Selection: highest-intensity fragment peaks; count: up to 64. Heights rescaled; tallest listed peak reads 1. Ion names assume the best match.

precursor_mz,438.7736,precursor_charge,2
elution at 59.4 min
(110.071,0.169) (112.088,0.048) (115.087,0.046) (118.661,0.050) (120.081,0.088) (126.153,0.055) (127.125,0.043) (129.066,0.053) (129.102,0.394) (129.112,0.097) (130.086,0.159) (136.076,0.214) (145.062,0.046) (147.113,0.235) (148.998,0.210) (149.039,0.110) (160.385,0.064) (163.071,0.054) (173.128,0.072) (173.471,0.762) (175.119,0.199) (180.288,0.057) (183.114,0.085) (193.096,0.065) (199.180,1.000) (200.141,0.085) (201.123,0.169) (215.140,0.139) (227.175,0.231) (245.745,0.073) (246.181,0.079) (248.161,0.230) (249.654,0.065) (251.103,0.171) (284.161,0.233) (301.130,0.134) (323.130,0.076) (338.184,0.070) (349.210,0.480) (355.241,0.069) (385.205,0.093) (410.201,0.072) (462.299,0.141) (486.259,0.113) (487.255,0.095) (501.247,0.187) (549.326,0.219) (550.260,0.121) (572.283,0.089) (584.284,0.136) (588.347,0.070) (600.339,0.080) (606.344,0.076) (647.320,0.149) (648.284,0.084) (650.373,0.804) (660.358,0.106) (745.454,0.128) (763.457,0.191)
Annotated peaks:
m/z 129.102: y1-H2O
m/z 130.086: y1-NH3
m/z 147.113: y1
m/z 199.180: a2
m/z 227.175: b2
m/z 248.161: y2
m/z 349.210: y3
m/z 462.299: y4
m/z 549.326: y5
m/z 650.373: y6
m/z 745.454: y7-H2O
m/z 763.457: y7
ID: LLTSITTK [99%]
Calculated mass: 875.5328 Da
Precursor mass error: -0.2 ppm
Bond coverage: 7 of 7
Taxon: Homo sapiens

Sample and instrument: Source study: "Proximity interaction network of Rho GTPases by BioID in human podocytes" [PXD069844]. Species: Homo sapiens. Proteins were subjected to digestion with trypsin. Note that the instrument was Orbitrap Fusion.